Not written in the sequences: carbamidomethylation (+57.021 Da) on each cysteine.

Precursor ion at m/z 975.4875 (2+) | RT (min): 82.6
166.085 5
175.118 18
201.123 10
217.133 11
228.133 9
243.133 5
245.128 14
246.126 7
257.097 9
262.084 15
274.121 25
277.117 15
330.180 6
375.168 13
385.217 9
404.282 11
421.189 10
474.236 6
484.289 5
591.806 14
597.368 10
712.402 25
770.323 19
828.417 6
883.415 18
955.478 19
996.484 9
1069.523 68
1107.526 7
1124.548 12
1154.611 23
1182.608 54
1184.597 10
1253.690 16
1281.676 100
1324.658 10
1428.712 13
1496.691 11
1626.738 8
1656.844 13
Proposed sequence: RVEVLDENNLVM(+15.99)NLEF, 0.99
Calculated mass: 1948.9564 Da
Precursor mass error: +2.1 ppm
Bonds covered: 11 of 15
Source protein: Secreted phosphoprotein 24 (SPP2, Q13103)
Location: 70-85
Specificity: one end was not made by the enzyme
Peak labels:
* 166.085 = y1 +F
* 385.217 = b3 +RVE
* 484.289 = b4 +V
* 597.368 = b5 +L
* 712.402 = b6 +D
* 955.478 = b8 +EN
* 1069.523 = b9 +N
* 1182.608 = b10 +L
* 591.806 = b10^2
* 1281.676 = b11 +V
* 1428.712 = b12 +M(+15.99)
* 828.417 = b14^2 +NL
* 277.117 = y2-H2O
* 1154.611 = a10
* 228.133 = int. NL
* 243.133 = int. LE
* 262.084 = int. M(+15.99)N
* 375.168 = int. M(+15.99)NL
* 474.236 = int. NLVM(+15.99)

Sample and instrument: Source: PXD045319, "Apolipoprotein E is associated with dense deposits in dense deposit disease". The origin of the sample is Homo sapiens. Sample conditions: material: laser-microdissected glomeruli (FFPE kidney biopsy); clinical group: dense deposit disease. The proteins underwent trypsin digestion.